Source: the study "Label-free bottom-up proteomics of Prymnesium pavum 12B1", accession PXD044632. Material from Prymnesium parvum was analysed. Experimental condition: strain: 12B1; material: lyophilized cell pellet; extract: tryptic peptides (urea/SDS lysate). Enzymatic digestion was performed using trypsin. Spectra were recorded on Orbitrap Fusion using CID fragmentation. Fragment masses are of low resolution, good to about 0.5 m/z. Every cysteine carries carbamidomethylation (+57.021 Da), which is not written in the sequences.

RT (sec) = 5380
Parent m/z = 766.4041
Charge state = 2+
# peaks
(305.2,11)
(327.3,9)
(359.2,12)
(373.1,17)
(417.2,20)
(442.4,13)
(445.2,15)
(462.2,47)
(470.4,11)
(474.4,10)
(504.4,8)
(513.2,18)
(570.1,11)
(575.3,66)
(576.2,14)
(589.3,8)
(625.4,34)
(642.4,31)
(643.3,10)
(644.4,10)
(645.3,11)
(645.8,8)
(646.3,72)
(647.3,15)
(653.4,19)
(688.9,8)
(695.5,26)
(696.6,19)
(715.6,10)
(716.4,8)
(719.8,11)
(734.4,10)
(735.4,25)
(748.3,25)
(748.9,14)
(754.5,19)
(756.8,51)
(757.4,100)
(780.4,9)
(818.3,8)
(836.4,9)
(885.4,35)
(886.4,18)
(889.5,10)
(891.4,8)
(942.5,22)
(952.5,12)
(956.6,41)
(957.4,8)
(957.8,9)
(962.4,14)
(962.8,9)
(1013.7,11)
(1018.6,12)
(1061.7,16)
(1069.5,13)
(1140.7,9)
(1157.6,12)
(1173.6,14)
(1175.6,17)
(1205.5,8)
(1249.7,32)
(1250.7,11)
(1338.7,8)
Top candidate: VEGANVNLGGFVIDK 0.90
Calculated mass: 1530.8042 Da
Precursor mass error: -6.9 ppm
Matched intensity: 19%
Bond coverage: 6 of 14
From protein: Phospholipid scramblase (AB1Y20_006117, A0AB34J527)
Residues the ladder does not order: V1-A4, N7-L8, G9-F11, I13-K15
Fragment annotation:
y4 474.4
b6 570.1
y7 735.4
p-H2O^2 757.4
b8-NH3 780.4
b9-H2O 836.4
y9 962.4
y10 1061.7
b12 1157.6
y11 1175.6